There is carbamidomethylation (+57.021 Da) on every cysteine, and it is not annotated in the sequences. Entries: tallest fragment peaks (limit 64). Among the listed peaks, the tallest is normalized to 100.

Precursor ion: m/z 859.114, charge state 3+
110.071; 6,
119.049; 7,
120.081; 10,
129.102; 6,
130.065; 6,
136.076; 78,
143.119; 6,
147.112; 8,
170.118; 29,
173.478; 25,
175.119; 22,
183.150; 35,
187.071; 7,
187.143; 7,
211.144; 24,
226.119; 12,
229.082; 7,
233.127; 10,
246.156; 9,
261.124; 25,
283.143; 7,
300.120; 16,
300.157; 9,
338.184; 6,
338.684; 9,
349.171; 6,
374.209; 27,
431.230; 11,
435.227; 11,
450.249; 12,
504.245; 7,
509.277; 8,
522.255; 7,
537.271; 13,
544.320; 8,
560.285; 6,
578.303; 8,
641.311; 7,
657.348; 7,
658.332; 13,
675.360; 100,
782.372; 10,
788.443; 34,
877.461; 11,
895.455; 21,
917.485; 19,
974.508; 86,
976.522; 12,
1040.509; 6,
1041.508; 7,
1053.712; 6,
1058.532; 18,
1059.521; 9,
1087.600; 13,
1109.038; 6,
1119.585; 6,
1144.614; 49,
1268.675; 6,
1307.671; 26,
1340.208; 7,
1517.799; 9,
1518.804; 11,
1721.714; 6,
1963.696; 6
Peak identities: y1 (175.12); y2 (246.16); y4 (450.25); y5 (578.30); y6 (675.36); y6++ (338.18); y7 (788.44); y8 (917.49); y9 (974.51); y10 (1087.60); y11 (1144.61); y12 (1307.67); y14 (1517.80); b3 (435.23); b4 (522.26); b6 (782.37); b7 (895.46); b8 (1058.53); b10 (1268.68); y6-NH3 (658.33); b4-H2O (504.25); b7-H2O (877.46); b8-H2O (1040.51); b8-NH3 (1041.51); internal PL-CO (183.15); internal GE (187.07); internal PL (211.14); internal PQ (226.12); internal PY-CO (233.13); internal PY (261.12); internal PQG (283.14); internal LGE (300.16); internal PYL (374.21); internal PLYG (431.23); internal PYLY (537.27); F immonium (120.08); Y immonium (136.08); y14 isotope (1518.80)
Peptide: YGK(+86.04)SPYLYPLYGLGELPQGFAR 0.85
Chemical formula: C124H179N27O33 | Calculated mass: 2574.3159 Da | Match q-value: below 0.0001 | Precursor neutral mass: 2574.320 Da | Residues whose order the peaks leave open: Y1-K3, P5-Y6, P9-L10, G19-F20

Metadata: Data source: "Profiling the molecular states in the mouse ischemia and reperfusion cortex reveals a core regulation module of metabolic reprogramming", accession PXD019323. The sample was prepared from Mus musculus. Cleaved with trypsin. Peptides were fragmented with HCD and the spectra were recorded on Q Exactive Plus.